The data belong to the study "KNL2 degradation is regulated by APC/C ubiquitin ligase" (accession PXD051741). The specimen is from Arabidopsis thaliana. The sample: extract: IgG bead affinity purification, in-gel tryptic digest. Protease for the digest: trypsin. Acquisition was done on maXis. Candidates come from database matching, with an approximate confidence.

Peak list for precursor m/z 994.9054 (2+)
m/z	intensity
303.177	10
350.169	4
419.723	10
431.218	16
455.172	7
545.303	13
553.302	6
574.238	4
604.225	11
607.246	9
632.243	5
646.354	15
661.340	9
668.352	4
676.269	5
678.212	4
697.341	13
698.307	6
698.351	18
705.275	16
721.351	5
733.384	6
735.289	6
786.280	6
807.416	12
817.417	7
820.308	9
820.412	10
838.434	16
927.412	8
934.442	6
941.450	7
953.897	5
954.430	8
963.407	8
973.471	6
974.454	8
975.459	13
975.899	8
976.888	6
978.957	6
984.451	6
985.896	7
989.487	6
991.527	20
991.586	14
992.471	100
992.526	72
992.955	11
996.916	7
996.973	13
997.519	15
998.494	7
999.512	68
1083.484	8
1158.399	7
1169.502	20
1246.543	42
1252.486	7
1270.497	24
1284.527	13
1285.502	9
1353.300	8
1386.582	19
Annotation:
m/z 1169.502: y_11
m/z 705.275: b_6
m/z 646.354: y_6
m/z 545.303: y_5
m/z 1284.527: y_12
m/z 604.225: b_5
m/z 820.412: y_8
m/z 303.177: y_3
m/z 820.308: b_7
m/z 985.896: p-H2O++
m/z 455.172: b_4-H2O
m/z 733.384: y_7
Possible identities:
#1 VDEEMTDSM[+15.9949]DSSTLEAGR - good, 90%
PTMs: oxidation on M9; Formula: C76H125N21O37S2; Theoretical neutral mass: 1987.7987 Da; Backbone bonds with an ion: 8 of 17; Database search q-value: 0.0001; Measured neutral mass: 1987.796 Da; Order not fixed by the main ion series: V1-M5, S8-D10, L14-E15, A16-R18